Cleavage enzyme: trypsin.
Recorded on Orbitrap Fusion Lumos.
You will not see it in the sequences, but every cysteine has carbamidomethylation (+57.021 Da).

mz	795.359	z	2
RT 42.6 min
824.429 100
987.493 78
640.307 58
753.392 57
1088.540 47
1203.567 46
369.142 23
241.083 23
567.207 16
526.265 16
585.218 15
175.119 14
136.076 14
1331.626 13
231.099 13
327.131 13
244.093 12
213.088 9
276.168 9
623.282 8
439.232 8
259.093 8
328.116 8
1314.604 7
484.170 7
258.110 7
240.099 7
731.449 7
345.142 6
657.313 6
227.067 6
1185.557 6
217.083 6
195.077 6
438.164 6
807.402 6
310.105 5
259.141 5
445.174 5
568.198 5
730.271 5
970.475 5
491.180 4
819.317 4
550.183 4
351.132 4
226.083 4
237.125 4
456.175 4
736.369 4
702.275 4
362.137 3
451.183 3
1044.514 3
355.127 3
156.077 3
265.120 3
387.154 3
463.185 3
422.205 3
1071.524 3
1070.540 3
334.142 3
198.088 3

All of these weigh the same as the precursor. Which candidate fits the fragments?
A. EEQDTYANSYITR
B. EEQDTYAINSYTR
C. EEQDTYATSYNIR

B.

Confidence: 0.99
Marked peaks: 136.076 immonium Y, 175.119 y1, 217.083 DT internal, 231.099 a2, 237.125 TY-CO internal, 240.099 EQ-H2O internal, 241.083 b2-H2O, 244.093 QD internal, 258.110 EQ internal, 259.093 b2, 259.141 y2-NH3, 265.120 TY internal, 276.168 y2, 327.131 QDT-H2O internal, 345.142 QDT internal, 369.142 b3-H2O, 387.154 b3, 422.205 y3-NH3, 439.232 y3, 451.183 DTYA internal, 484.170 b4-H2O, 526.265 y4, 585.218 b5-H2O, 623.282 y5-NH3, 640.307 y5, 657.313 y11-H2O^2, 736.369 y6-NH3, 753.392 y6, 807.402 y7-NH3, 819.317 b7-H2O, 824.429 y7, 970.475 y8-NH3, 987.493 y8, 1070.540 y9-H2O, 1071.524 y9-NH3, 1088.540 y9, 1185.557 y10-H2O, 1203.567 y10, 1314.604 y11-NH3, 1331.626 y11